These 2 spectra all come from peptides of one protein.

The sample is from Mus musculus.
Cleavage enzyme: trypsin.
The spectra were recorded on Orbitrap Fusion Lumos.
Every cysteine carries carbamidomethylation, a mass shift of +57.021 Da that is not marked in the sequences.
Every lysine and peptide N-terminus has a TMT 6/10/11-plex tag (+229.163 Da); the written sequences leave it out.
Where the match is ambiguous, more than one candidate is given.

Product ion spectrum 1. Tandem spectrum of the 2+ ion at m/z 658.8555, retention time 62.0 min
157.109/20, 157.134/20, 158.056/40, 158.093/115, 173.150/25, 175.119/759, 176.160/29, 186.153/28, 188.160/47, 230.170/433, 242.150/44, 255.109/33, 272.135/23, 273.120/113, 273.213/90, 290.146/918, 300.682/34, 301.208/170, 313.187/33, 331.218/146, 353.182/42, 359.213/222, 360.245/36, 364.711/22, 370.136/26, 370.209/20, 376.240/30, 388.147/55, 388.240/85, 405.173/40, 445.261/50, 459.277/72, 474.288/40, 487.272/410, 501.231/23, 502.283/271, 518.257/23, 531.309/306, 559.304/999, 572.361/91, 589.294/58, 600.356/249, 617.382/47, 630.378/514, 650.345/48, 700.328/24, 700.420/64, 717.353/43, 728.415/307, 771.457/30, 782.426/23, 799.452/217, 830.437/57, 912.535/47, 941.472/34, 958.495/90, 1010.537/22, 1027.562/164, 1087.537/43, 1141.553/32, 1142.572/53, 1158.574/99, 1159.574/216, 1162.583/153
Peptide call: EQLQALN[+0.9840]DR (99%)
Ions assigned:
y1-H2O: 157.109
y1-NH3: 158.093
y1: 175.119
whole tag: 230.170
int. QL: 242.150
y2-H2O: 272.135
y2-NH3: 273.120
y2: 290.146
int. LQA: 313.187
a1: 331.218
b1: 359.213
int. QLQ: 370.209
y3-NH3: 388.147
y3: 405.173
a2: 459.277
b2: 487.272
y4-NH3: 501.231
y4: 518.257
a3: 572.361
y5: 589.294
b3: 600.356
precursor-NH3^2+: 650.345
y6-NH3: 700.328
a4: 700.420
y6: 717.353
b4: 728.415
a5: 771.457
b5-NH3: 782.426
b5: 799.452
y7: 830.437
b6: 912.535
y8-NH3: 941.472
y8: 958.495
b7-NH3: 1010.537
b7: 1027.562

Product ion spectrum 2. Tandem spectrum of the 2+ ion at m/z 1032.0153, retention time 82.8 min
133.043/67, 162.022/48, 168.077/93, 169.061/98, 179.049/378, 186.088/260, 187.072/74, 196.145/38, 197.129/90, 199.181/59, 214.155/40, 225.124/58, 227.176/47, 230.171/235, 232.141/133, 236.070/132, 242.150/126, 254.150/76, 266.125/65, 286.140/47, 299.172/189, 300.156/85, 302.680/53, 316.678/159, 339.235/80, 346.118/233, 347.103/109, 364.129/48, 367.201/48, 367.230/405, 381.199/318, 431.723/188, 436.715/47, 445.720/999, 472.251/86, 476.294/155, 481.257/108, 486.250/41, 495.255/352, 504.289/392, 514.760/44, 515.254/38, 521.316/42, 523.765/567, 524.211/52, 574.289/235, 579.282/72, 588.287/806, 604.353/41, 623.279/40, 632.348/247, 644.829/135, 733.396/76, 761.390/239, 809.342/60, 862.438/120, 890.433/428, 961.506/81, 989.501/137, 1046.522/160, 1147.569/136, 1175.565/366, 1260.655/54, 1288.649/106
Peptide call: HHQEEVGELLGQIQGC (99%)
Ions assigned:
immonium C(cam): 133.043
int. GE-H2O: 169.061
y1: 179.049
int. GQ: 186.088
int. GE: 187.072
int. LL-CO: 199.181
int. QI-CO: 214.155
int. LL: 227.176
whole tag: 230.171
y2: 236.070
int. QI: 242.150
int. HQ: 266.125
int. EVG: 286.140
int. LGQ: 299.172
int. GEL: 300.156
a1: 339.235
y3-H2O: 346.118
y3-NH3: 347.103
y3: 364.129
b1: 367.230
a2: 476.294
b2: 504.289
int. HQEE: 524.211
b8-H2O^2+: 579.282
b8^2+: 588.287
a3: 604.353
b3: 632.348
b9^2+: 644.829
a4: 733.396
b4: 761.390
a5: 862.438
b5: 890.433
a6: 961.506
b6: 989.501
b7: 1046.522
a8: 1147.569
b8: 1175.565
a9: 1260.655
b9: 1288.649

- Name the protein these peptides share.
  Neurofilament heavy polypeptide (Nefh, P19246).

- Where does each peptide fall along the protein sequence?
  EQLQALNDR (97-105), HHQEEVGELLGQIQGC (231-246).

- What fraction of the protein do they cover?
  Together they cover 25 out of 1090 residues (2%).